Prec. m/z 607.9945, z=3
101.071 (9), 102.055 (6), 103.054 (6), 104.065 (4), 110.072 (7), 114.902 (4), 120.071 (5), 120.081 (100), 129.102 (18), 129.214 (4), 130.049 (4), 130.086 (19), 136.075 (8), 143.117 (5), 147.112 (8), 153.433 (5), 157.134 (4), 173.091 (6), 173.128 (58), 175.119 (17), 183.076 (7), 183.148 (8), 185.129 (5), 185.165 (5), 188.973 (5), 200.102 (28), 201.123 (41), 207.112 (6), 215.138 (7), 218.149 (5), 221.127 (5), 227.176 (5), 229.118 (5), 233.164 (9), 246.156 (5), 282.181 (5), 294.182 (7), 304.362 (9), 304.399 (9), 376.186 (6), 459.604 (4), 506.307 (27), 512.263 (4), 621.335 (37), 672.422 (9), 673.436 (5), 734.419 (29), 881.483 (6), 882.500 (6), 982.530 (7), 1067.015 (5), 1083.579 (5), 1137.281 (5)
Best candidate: AQTVEPLTTFLDFIAR
How sure: near certain
Molecular formula: C84H132N20O25
Theoretical neutral mass: 1820.9672 Da
Precursor error: -3.1 ppm
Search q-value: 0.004
Observed mass: 1820.962 Da
Residues the ladder does not order: A1-Q2, T3-L7, F13-I14
Ion assignments:
175.119 → y1
246.156 → y2
506.307 → y4
621.335 → y5
734.419 → y6
881.483 → y7
982.530 → y8
1083.579 → y9
200.102 → b2
183.076 → b2-NH3
157.134 → internal IA-CO
173.128 → internal TV-CO
185.129 → internal IA
201.123 → internal TV
215.138 → internal LT
229.118 → internal VE
376.186 → internal FLD
101.071 → imm(Q)
102.055 → imm(E)
120.081 → imm(F)

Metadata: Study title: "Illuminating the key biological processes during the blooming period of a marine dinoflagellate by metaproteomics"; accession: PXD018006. Taxonomy: Prorocentrum donghaiense. Recorded for this sample: material: cells (field phytoplankton); setting: coastal sea, dinoflagellate bloom area; extract: tryptic peptides, high-pH reversed-phase fraction. The digest was prepared with trypsin. Setup: Q Exactive HF, HCD.